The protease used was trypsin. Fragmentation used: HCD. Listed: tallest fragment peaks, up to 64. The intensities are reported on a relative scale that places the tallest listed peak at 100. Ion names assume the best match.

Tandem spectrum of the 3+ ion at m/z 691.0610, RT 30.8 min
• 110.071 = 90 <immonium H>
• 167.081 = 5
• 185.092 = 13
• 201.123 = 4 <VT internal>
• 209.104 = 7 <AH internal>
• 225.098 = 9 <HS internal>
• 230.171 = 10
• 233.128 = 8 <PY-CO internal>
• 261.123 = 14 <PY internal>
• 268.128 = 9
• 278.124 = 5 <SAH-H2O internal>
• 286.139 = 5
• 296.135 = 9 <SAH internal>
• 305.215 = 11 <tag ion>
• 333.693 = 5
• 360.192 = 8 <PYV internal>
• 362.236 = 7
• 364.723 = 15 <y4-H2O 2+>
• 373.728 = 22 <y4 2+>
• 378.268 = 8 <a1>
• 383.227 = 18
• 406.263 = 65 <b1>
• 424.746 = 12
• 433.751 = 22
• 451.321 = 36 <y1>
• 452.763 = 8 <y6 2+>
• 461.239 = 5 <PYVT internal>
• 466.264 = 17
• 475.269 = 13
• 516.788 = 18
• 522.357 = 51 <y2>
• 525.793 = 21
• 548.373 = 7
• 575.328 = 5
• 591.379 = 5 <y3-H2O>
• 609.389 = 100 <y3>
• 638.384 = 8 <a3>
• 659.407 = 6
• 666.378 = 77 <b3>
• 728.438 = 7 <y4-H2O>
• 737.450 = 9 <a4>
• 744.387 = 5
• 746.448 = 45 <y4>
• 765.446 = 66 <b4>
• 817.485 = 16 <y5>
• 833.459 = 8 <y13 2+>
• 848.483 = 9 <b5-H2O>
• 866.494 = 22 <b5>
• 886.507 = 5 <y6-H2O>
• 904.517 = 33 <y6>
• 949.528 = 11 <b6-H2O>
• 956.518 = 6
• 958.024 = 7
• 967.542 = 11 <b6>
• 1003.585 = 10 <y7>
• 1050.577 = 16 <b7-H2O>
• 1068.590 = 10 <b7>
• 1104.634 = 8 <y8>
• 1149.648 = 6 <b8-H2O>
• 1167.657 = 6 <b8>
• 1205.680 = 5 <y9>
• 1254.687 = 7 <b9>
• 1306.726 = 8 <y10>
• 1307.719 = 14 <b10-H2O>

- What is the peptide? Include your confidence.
  [TMTpro]-TPYVTTTVSAHSAK[TMTpro]
Conf.: 99%

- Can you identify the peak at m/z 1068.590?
  m/z: 1068.590 | Ion: b7 | Description: the first 7 residues (TPYVTTT), charge 1+

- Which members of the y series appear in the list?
  y1, y2, y3, y4, y5, y6, y7, y8, y9, y10 and y13.

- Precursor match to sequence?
  From the calculated m/z, 691.0608, an error of +0.3 ppm follows.